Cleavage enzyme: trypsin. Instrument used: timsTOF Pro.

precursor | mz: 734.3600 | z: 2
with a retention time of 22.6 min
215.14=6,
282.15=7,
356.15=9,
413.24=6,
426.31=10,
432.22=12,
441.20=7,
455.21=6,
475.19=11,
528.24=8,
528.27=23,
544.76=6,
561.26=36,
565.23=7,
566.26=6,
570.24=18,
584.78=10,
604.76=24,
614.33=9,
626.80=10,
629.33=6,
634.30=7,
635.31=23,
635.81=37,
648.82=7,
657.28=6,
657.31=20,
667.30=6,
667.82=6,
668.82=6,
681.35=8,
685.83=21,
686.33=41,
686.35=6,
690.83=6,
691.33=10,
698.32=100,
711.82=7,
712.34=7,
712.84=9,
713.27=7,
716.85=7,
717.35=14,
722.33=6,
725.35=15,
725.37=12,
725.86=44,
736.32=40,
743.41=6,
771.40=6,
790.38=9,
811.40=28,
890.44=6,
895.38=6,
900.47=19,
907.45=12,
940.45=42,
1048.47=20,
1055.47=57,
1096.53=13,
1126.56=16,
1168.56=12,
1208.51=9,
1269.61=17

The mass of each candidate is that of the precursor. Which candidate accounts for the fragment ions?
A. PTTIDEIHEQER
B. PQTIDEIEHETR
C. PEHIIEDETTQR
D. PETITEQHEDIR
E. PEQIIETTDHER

The answer is A. b and y ions matched: 16 for A, 1 for B, 1 for C, 1 for D and 2 for E.

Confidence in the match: secure, 99%
Peaks accounted for:
432.22 → y3
561.26 → y4
698.32 → y5
811.40 → y6
940.45 → y7
1055.47 → y8
528.24 → y8++
1168.56 → y9
584.78 → y9++
1269.61 → y10
635.31 → y10++
685.83 → y11++
413.24 → b4
528.27 → b5
657.31 → b6
907.45 → b8
626.80 → y10-NH3++
282.15 → b3-H2O
725.35 → p-H2O++
215.14 → internal TI